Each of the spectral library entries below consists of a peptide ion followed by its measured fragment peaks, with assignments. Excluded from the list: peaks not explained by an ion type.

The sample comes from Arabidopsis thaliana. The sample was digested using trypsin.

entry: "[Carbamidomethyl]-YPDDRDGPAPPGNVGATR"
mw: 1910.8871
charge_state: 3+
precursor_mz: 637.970
x: [175.1188, 193.0969, 230.1127, 290.1485, 386.2089, 404.2245, 434.7355, 438.6775, 503.2917, 522.7228, 599.2440, 617.3341, 657.3254, 674.3552, 682.8529, 740.3677, 771.4098, 797.8800, 837.8978, 846.4074, 851.4413, 868.4619, 876.3531, 939.4996, 1016.4435, 1044.4357, 1093.5679]
height: [8, 79, 2, 3, 13, 10, 77, 4, 4, 17, 5, 3, 2, 15, 6, 23, 64, 19, 4, 100, 3, 32, 8, 3, 16, 34, 6]
annotation: ["y1", "a1", "int GAT", "a2", "y8++", "y4", "y9++", "b7++", "y5", "b9++", "int PDDRD", "y6", "y7-NH3", "y7", "y14++", "y15++", "y8", "y16++", "y17-NH3++", "y17++", "y9-NH3", "y9", "b7", "y10", "a9", "b9", "y12"]
Assignment confidence: very likely

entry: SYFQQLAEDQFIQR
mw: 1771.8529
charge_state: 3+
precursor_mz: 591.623
x: [158.0915, 175.1185, 201.0870, 223.1076, 244.0940, 251.1022, 276.1345, 303.1769, 404.1902, 416.2618, 526.2306, 563.3297, 637.2636, 654.2905, 674.3643, 691.3907, 767.3795, 806.4185, 820.3957, 935.4600, 1006.4880]
height: [8, 61, 16, 46, 8, 31, 27, 33, 12, 56, 16, 82, 9, 31, 29, 42, 23, 53, 100, 47, 30]
annotation: ["y1-NH3", "y1", "int AE", "a2", "int DQ", "b2", "int FQ", "y2", "int FQQ", "y3", "b4", "y4", "b5-NH3", "b5", "y5-NH3", "y5", "b6", "y6", "b7-H2O", "y7", "y8"]
Assignment confidence: near certain

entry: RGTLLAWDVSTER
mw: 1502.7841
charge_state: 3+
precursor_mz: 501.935
x: [159.0910, 175.1185, 187.1070, 287.1343, 302.1124, 373.1535, 405.2090, 428.2628, 492.2408, 513.3494, 541.3448, 584.3889, 591.3096, 612.3826, 706.3355, 892.4128, 913.4846, 963.4561]
height: [93, 20, 19, 8, 20, 9, 13, 26, 84, 18, 49, 39, 66, 100, 83, 13, 42, 13]
annotation: ["imm W", "y1", "int VS", "y2-NH3", "int WD", "int AWD", "y3", "b4", "y4", "a5", "b5", "a6", "y5", "b6", "y6", "y7", "b8", "y8"]
Assignment confidence: near certain